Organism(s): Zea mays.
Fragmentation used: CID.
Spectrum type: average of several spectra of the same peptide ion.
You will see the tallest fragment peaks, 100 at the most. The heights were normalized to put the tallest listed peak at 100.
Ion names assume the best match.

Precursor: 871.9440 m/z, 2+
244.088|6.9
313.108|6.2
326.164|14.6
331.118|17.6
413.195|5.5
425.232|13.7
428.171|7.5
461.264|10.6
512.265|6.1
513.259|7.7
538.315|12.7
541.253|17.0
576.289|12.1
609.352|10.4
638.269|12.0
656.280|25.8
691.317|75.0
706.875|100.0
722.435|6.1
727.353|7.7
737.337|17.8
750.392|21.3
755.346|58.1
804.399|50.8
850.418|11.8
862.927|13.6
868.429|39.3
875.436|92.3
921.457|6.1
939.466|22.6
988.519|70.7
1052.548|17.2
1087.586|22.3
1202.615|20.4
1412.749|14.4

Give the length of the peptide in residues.
18 residues long.

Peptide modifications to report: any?
Yes, the peptide bears deamidation on N12.

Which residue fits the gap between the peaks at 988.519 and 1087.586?
The step is 99.067; valine (V) has residue mass 99.068 and matches it.

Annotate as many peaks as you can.
461.264 is y5; 576.289 is y6; 691.317 is y7; 804.399 is y8; 875.436 is y9; 988.519 is y10; 1087.586 is y11; 1202.615 is y12; 1412.749 is y14; 706.875 is y14++; 750.392 is y15++; 244.088 is b3; 331.118 is b4; 428.171 is b5; 541.253 is b6; 656.280 is b7; 755.346 is b8; 868.429 is b9; 939.466 is b10; 1052.548 is b11; 313.108 is b4-H2O; 638.269 is b7-H2O; 737.337 is b8-H2O; 850.418 is b9-H2O; 921.457 is b10-H2O; 513.259 is a6; 727.353 is a8; 862.927 is precursor-H2O++; 326.164 is int(PLD); 413.195 is int(SPLD); 425.232 is int(PLDV); 538.315 is int(PLDVI); 609.352 is int(PLDVIA)

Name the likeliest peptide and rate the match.
GDASPLDVIAIN[Deamidated]DTGGVK
Conf.: 99%

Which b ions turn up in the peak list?
b3, b4, b5, b6, b7, b8, b9, b10 and b11.

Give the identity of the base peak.
The peak at m/z 706.875 belongs to y14++, i.e. the last 14 residues (PLDVIAINDTGGVK), charge 2+.

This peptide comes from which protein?
Glyceraldehyde-3-phosphate dehydrogenase A, chloroplastic (GAPA, P09315), residues 90 to 107.

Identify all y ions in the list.
y5, y6, y7, y8, y9, y10, y11, y12, y14 and y15.